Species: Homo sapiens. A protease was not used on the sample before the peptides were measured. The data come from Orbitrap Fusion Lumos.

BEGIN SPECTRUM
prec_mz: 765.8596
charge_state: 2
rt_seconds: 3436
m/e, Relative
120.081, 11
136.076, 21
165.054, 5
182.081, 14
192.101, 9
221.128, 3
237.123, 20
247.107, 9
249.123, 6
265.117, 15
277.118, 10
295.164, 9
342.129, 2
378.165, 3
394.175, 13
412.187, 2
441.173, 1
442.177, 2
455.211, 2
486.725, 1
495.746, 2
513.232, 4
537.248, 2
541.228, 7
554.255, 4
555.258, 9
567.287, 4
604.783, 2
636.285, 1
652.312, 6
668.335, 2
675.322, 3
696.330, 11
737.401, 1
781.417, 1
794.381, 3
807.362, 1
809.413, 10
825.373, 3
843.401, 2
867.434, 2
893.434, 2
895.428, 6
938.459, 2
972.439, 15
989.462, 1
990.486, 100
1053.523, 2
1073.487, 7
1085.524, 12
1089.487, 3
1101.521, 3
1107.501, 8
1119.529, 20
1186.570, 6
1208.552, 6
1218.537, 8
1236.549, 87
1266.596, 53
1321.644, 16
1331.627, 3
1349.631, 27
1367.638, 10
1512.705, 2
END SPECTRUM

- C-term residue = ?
  That is tyrosine (Y).

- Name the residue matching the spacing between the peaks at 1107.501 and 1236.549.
  Difference 129.048, in line with glutamate (E) (residue mass 129.043).

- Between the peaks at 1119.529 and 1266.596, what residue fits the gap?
  For a gap of 147.067, the match is phenylalanine (F), with residue mass 147.068.

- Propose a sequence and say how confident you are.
  YTFEPRTPDELY (firm)

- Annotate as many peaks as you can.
  990.486 -> y8 | 1236.549 -> b10 | 1266.596 -> y10 | 1349.631 -> b11 | 136.076 -> imm. Y | 237.123 -> a2 | 1119.529 -> y9 | 1321.644 -> a11 | 265.117 -> b2 | 182.081 -> y1 | 394.175 -> b3-18 | 120.081 -> imm. F | 696.330 -> internal-PRTPDE | 1367.638 -> y11 | 277.118 -> internal-FE | 295.164 -> y2 | 247.107 -> b2-18 | 1107.501 -> b9 | 1218.537 -> b10-18 | 541.228 -> b4 | 895.428 -> b7 | 1208.552 -> a10 | 249.123 -> internal-TF | 554.255 -> b9^2 | 567.287 -> internal-PRTPD | 513.232 -> a4 | 1331.627 -> b11-18 | 1101.521 -> y9-18 | 378.165 -> internal-TFE | 1089.487 -> b9-18 | 794.381 -> b6 | 675.322 -> b11^2 | 221.128 -> internal-TF-28 | 455.211 -> internal-PDEL | 867.434 -> a7 | 412.187 -> b3 | 495.746 -> y8^2 | 893.434 -> y7 | 342.129 -> internal-PDE | 636.285 -> y5

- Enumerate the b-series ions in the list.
  b2, b3, b4, b6, b7, b9, b10 and b11.

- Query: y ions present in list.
  y1, y2, y5, y7, y8, y9, y10 and y11.